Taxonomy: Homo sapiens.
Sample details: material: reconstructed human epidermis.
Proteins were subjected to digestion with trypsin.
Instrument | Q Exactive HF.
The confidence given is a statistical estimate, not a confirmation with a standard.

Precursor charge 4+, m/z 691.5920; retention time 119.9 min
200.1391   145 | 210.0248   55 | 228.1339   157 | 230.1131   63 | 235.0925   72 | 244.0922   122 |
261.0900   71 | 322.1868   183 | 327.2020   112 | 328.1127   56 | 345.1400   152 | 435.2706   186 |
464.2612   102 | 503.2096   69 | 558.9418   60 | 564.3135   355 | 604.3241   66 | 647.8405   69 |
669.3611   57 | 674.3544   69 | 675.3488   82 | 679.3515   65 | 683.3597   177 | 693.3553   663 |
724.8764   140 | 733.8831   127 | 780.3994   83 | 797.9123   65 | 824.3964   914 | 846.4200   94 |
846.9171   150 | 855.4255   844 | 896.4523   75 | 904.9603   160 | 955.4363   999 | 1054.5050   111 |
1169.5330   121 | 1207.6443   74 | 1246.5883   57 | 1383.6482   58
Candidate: NLVHSGATKGEISATQDVMMEEIFR (very high)
Mods: none
Formula: C117H191N33O40S2
Calculated monoisotopic mass: 2762.3368 Da
Bond coverage: 17 of 24
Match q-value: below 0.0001
Source protein: Bleomycin hydrolase (BLMH, Q13867)
Species: Homo sapiens
Precursor neutral mass: 2762.339 Da
Peak labels: a2 (200.1391) | b2 (228.1339) | internal TQ (230.1131) | internal QD (244.0922) | internal ME (261.0900) | y2 (322.1868) | b3 (327.2020) | internal TQD (345.1400) | y3 (435.2706) | b4 (464.2612) | y4 (564.3135) | b12++ (604.3241) | b13++ (647.8405) | b14-H2O++ (674.3544) | y5-H2O (675.3488) | b7 (679.3515) | b14++ (683.3597) | y5 (693.3553) | b15-H2O++ (724.8764) | b15++ (733.8831) | b8 (780.3994) | b16++ (797.9123) | y6 (824.3964) | b17-H2O++ (846.4200) | b17-NH3++ (846.9171) | b17++ (855.4255) | b18-NH3++ (896.4523) | b18++ (904.9603) | y7 (955.4363) | y8 (1054.5050) | y9 (1169.5330) | b12 (1207.6443)